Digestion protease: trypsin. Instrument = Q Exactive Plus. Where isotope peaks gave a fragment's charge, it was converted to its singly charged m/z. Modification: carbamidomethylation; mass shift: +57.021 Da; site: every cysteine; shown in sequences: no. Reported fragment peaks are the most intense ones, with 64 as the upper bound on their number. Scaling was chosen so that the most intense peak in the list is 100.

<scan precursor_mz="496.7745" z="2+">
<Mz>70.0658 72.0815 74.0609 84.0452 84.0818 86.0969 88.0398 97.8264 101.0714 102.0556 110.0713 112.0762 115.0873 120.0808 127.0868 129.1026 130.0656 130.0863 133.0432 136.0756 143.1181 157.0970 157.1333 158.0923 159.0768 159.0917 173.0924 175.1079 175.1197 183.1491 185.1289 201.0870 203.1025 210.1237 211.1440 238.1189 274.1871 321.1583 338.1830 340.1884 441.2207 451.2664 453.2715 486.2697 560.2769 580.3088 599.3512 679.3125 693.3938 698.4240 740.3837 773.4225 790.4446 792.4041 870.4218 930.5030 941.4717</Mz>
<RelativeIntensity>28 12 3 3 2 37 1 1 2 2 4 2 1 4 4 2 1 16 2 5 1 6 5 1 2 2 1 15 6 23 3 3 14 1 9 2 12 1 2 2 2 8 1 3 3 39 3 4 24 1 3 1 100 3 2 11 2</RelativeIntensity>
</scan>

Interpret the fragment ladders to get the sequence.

With m/z 496.7745 and charge 2+, the precursor has a neutral mass of 991.534 Da.

With water plus a proton (19.018) as the starting point, the y ladder from the C-terminus reads:
y1 175.1197: +156.1019 = R
y2 338.1830: +163.0633 = Y
y3 451.2664: +113.0834 = L/I
y4 580.3088: +129.0424 = E
y5 693.3938: +113.0850 = L/I
y6 790.4446: +97.0508 = P
Final y -> MH+: 202.10 = a gap that may be A + M, or T + T (this step gives no order)

These singly charged ions give only part of the sequence: [202.10]PLELYR. L = Leu or Ile.

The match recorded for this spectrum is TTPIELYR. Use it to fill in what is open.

The gap of 202.10 is TT, calculated 202.095.
Whole peptide: calculated 991.534 Da, measured 991.534.

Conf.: 0.99
Peaks accounted for:
P immonium: 70.0658
a1: 74.0609
E-H2O immonium: 84.0452
L/I immonium: 86.0969
E immonium: 102.0556
Y immonium: 136.0756
y1-NH3: 158.0923
a2: 175.1079
y1: 175.1197
internal-PI-CO: 183.1491
b2: 203.1025
internal-PI: 211.1440
y2-NH3: 321.1583
y2: 338.1830
internal-PIE: 340.1884
y3: 451.2664
internal-PIEL: 453.2715
y4: 580.3088
y5: 693.3938
y6-NH3: 773.4225
y6: 790.4446